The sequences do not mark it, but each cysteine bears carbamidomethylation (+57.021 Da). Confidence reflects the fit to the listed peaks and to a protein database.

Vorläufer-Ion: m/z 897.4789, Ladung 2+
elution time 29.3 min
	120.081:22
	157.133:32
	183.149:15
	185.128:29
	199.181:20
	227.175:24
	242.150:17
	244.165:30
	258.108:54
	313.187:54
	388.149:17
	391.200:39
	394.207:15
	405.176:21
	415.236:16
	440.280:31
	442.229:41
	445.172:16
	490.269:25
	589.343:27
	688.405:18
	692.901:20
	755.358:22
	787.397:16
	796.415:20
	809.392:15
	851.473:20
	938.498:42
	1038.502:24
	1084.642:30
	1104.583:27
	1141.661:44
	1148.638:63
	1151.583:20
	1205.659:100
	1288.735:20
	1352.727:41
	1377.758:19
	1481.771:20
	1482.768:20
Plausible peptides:
#1 ALQEFGPISYVVVM(ox)PK [99%]
Formula: C84H132N18O23S
Precursor error: -0.1 ppm
Matched intensity: 74%
Bond coverage: 12 of 15
From protein: Heterogeneous nuclear ribonucleoprotein L (HNRNPL, P14866)
Location: 121-136
Protein's organism: Homo sapiens
Measured neutral mass: 1792.943 Da
Peak identities: 244.17 -> y2 | 391.20 -> y3 | 490.27 -> y4 | 589.34 -> y5 | 688.41 -> y6 | 851.47 -> y7 | 938.50 -> y8 | 1148.64 -> y10 | 1205.66 -> y11 | 1352.73 -> y12 | 1481.77 -> y13 | 185.13 -> b2 | 313.19 -> b3 | 442.23 -> b4 | 1084.64 -> y10-64 | 1141.66 -> y11-64 | 1288.74 -> y12-64 | 796.42 -> y14-18^2+ | 157.13 -> a2 | 242.15 -> int(LQ) | 258.11 -> int(QE) | 405.18 -> int(QEF) | 415.24 -> int(FGPI) | 120.08 -> imm. F | 1482.77 -> y13 13C

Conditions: The analysed material came from Homo sapiens. Recorded for this sample: run type: fraction series; strain: HEK293; material: cells; fraction: 11. Fragmentation | HCD.